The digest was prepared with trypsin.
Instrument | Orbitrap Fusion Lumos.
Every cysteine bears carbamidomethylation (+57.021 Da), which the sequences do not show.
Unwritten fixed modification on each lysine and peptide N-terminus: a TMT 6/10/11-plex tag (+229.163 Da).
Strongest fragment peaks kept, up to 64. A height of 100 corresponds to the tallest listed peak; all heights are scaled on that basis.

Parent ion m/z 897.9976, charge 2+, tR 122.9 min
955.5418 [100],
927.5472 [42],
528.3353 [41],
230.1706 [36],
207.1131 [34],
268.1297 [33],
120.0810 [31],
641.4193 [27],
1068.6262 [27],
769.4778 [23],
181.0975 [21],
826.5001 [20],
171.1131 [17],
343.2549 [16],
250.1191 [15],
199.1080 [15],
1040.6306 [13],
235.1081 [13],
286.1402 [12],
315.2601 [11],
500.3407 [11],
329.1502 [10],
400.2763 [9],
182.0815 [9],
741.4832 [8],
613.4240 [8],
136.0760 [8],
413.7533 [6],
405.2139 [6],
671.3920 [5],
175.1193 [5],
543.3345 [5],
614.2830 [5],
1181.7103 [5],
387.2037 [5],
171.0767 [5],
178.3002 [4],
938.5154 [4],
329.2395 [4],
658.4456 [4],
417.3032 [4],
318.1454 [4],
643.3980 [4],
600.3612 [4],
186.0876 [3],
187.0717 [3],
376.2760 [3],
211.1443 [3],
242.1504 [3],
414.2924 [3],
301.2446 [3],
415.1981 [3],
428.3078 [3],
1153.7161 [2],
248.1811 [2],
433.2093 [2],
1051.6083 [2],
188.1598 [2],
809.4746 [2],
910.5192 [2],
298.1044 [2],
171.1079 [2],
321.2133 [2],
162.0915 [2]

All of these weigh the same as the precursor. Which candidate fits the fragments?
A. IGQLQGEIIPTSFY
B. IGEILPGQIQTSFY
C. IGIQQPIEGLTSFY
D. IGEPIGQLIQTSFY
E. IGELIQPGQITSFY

(A)
Count of matched b and y ions: 12 for A, 4 for B, 6 for C, 4 for D and 4 for E.

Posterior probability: 99%
Ions assigned: 120.0810 = immonium F, 136.0760 = immonium Y, 171.1131 = internal PT-CO, 181.0975 = internal PT-H2O, 182.0815 = y1, 186.0876 = internal GQ, 187.0717 = internal GE, 199.1080 = internal PT, 207.1131 = internal SF-CO, 211.1443 = internal IP, 230.1706 = intact tag, 235.1081 = internal SF, 242.1504 = internal QL, 268.1297 = internal PTS-H2O, 286.1402 = internal PTS, 315.2601 = a1, 329.1502 = y2, 343.2549 = b1, 400.2763 = b2, 433.2093 = internal PTSF, 500.3407 = a3, 528.3353 = b3, 613.4240 = a4, 614.2830 = y5, 641.4193 = b4, 741.4832 = a5, 769.4778 = b5, 809.4746 = b6-NH3, 826.5001 = b6, 927.5472 = a7, 938.5154 = b7-NH3, 955.5418 = b7, 1040.6306 = a8, 1051.6083 = b8-NH3, 1068.6262 = b8, 1153.7161 = a9, 1181.7103 = b9